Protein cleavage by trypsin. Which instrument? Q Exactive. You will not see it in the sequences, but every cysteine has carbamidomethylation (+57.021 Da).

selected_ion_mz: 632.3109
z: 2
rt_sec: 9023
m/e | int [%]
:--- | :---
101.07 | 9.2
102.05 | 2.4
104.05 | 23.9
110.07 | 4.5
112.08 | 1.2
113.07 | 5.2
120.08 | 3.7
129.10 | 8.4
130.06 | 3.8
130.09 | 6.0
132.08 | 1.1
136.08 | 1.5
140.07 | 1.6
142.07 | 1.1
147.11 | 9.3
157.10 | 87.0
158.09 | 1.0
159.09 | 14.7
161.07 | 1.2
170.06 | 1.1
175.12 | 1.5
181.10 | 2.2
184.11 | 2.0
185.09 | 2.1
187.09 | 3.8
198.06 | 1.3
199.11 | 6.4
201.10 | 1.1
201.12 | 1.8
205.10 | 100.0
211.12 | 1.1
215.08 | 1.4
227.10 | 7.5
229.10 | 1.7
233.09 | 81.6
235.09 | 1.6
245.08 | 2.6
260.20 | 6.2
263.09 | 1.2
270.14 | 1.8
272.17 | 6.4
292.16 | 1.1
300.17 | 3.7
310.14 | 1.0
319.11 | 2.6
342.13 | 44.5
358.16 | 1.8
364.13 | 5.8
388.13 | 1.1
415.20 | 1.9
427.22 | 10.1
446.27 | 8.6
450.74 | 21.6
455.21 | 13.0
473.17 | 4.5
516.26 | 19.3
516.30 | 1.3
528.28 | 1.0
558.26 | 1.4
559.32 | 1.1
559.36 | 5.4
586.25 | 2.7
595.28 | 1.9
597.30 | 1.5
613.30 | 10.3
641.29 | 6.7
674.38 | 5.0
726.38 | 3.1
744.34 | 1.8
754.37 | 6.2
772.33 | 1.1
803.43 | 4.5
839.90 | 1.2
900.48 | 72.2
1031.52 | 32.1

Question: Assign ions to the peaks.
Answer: 205.10 = a2, 233.09 = b2, 900.48 = y7, 342.13 = PED internal, 1031.52 = y8, 104.05 = imm. M, 450.74 = y7++, 516.26 = y8++, 159.09 = imm. W, 455.21 = PEDL internal, 147.11 = y1, 446.27 = y3, 129.10 = y1-H2O, 227.10 = PE internal, 641.29 = PEDLW internal, 199.11 = PE-CO internal, 272.17 = LW-CO internal, 260.20 = y2, 754.37 = PEDLWL internal, 130.09 = y1-NH3, 364.13 = b3, 559.36 = y4, 674.38 = y5, 473.17 = MPED internal, 803.43 = y6, 300.17 = LW internal, 245.08 = ED internal, 102.05 = imm. E, 415.20 = DLW internal, 358.16 = EDL internal, 229.10 = MP internal, 235.09 = MM-CO internal, 215.08 = b2-H2O, 263.09 = MM internal, 201.10 = MP-CO internal, 528.28 = DLWL internal

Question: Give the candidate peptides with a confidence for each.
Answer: TMMPEDLWLK (0.99)

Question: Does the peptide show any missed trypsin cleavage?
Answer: Count: 0.

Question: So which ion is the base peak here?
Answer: m/z 205.10 is labelled a2, which refers to the first 2 residues (TM), charge 1+, minus CO.

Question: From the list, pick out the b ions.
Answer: b2 and b3.